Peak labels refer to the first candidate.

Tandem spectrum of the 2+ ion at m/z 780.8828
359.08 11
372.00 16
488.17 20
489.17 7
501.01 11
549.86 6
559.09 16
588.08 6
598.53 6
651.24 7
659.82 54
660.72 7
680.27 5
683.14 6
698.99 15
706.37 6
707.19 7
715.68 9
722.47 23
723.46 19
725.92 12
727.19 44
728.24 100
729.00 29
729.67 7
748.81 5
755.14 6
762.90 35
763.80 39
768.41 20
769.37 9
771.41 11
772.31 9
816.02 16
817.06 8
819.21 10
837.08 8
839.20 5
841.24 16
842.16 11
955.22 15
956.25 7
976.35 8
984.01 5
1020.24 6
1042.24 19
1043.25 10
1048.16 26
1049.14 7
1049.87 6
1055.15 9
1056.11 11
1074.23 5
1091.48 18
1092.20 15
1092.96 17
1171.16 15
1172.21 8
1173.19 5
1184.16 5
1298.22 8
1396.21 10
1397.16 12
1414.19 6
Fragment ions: 359.08 = y3 +LVK | 488.17 = y4 +E | 559.09 = y5 +A | 727.19 = y7 +PA | 841.24 = y8 +N | 955.22 = y9 +N | 1042.24 = y10 +S | 1171.16 = y11 +E | 659.82 = y12^2 +M(ox) | 707.19 = y13-H2O^2 | 372.00 = b3-H2O | 501.01 = b4-H2O | 588.08 = b5-H2O | 816.02 = b7-H2O | 984.01 = b9-H2O | 1055.15 = b10-H2O | 1056.11 = b10-NH3 | 1184.16 = b11-H2O | 1298.22 = b12-NH3 | 489.17 = y4+i | 842.16 = y8+i | 956.25 = y9+i | 1043.25 = y10+i | 1172.21 = y11+i
Best hit: EIM(ox)ESNNPAAELVK [99%]
Formula: C65H109N17O25S
Calculated monoisotopic mass: 1559.7501 Da
Mass error: +0.6 ppm
Explained intensity: 38%
Cleavages seen: 9 of 13
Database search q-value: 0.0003
Residues the ladder does not order: E1-I2, P8-A9, L12-K14

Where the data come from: Proteins were cut into peptides with trypsin. The technique used to fragment the peptides was CID. MS2 resolution: low (0.5 m/z tolerance).